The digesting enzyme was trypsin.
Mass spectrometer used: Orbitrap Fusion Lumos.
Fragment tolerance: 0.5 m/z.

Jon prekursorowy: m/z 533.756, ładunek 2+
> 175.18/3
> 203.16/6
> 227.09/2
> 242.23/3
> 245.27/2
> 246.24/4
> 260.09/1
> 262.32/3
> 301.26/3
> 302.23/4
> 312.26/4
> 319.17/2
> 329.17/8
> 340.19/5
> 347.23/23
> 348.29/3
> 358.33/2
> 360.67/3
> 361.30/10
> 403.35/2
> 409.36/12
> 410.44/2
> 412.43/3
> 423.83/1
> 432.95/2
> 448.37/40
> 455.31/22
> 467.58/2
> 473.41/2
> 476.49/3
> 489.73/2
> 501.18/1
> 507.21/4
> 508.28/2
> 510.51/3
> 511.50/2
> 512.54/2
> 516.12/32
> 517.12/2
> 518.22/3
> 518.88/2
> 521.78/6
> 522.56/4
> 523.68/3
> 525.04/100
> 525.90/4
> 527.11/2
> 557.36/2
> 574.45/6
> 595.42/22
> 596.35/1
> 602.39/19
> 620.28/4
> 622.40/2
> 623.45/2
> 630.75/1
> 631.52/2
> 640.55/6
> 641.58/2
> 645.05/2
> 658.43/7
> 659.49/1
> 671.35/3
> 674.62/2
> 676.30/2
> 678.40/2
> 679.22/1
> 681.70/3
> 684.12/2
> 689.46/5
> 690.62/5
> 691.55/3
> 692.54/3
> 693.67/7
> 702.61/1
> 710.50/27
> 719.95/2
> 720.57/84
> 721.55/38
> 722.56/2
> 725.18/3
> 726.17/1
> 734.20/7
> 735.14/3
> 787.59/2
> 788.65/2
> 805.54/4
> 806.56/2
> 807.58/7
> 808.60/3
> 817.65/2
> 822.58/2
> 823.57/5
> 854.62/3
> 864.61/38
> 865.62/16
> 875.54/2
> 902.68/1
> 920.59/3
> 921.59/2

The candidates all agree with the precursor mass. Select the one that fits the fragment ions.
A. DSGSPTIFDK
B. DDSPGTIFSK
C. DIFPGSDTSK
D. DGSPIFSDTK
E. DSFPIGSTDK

Pick A, DSGSPTIFDK. b and y ions with a match: 17 for A, 3 for B, 4 for C, 5 for D and 9 for E.

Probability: 0.99
Annotated peaks:
| m/z | ion |
|---|---|
| 175.18 | a2 |
| 203.16 | b2 |
| 242.23 | b3-H2O |
| 262.32 | y2 |
| 329.17 | b4-H2O |
| 347.23 | b4 |
| 409.36 | y3 |
| 410.44 | y3 isotope |
| 525.04 | parent-H2O^2+ |
| 658.43 | b7 |
| 659.49 | b7 isotope |
| 720.57 | y6 |
| 721.55 | y6 isotope |
| 787.59 | b8-H2O |
| 805.54 | b8 |
| 806.56 | b8 isotope |
| 807.58 | y7 |
| 808.60 | y7 isotope |
| 864.61 | y8 |
| 865.62 | y8 isotope |
| 920.59 | b9 |
| 921.59 | b9 isotope |